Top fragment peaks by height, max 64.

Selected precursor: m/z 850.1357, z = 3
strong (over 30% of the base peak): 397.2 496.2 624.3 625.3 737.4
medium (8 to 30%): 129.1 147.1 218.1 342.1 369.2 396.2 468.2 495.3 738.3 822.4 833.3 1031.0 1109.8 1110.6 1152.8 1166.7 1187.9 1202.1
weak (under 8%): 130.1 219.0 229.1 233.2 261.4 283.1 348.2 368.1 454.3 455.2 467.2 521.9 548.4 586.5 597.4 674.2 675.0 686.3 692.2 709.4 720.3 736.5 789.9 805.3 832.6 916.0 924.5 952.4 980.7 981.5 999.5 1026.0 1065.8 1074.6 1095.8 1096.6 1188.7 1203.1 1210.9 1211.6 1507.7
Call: FIYNRVVLENEEVRAGAVSALAK, good
Modified residues: none
Matched intensity: 30%
Bond coverage: 8 of 22
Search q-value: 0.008
Order not shown by the fragments: F1-V6, V7-N10, V13-V18, S19-A20
Peak identities:
147.1: y1
218.1: y2
521.9: y11^2+
586.5: y12^2+
397.2: b6^2+
625.3: b10^2+
1031.0: b18^2+
1109.8: b20^2+
1202.1: b22^2+
129.1: y1-H2O
233.2: a2
396.2: a3

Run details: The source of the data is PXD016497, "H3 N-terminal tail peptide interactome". The sample analysed here came from Xenopus laevis. Experimental condition: material: egg extract; extract: biotinylated H3.3 N-terminal tail peptide pull-down, streptavidin beads. Digestion: trypsin. The mass spectrometer used was Orbitrap Fusion, with HCD as the fragmentation method. Fragment tolerance: 0.5 m/z.